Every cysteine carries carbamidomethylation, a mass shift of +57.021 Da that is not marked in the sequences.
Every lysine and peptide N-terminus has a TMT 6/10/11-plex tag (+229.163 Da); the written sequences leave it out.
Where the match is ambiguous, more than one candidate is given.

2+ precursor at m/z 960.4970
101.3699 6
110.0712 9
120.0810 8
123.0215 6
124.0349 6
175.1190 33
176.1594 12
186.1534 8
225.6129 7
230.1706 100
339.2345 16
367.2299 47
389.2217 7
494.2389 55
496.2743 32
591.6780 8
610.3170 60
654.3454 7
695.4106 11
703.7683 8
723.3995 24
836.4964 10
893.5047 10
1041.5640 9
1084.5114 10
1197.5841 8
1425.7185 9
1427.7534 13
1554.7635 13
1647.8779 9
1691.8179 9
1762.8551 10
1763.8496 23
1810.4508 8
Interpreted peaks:
y1	175.1190
y4	494.2389
y10	1084.5114
y11	1197.5841
b1	367.2299
b2	496.2743
b3	610.3170
b4	723.3995
b6	893.5047
a1	339.2345
GFIA internal	389.2217
Imm-H	110.0712
Imm-F	120.0810
tag ion	230.1706
What it could be:
  HENILGFIASDMTSR, probability 0.99
Mods: only the fixed ones
Share of listed intensity explained: 68%
Backbone bonds with an ion: 8 of 14
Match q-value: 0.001
Protein match: Activin receptor type-1 (ACVR1, Q04771)
Protein positions: 259-273
Organism: Homo sapiens
Precursor neutral mass: 1918.979 Da

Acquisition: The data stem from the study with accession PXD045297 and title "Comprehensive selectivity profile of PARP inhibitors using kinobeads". The sample analysed here came from Homo sapiens. Kinobeads competition pull-down with PARP inhibitors (olaparib, talazoparib, niraparib) in a lysate mix of human cell lines and placenta, in a 9-point dose-response with TMT quantification. The aim is to find kinase off-targets of each inhibitor. The sample: material: lysate mix of HEK293, K-562, HepG2 cells and placenta; method: kinobeads pull-down, TMT labelled. The proteins had been digested by trypsin.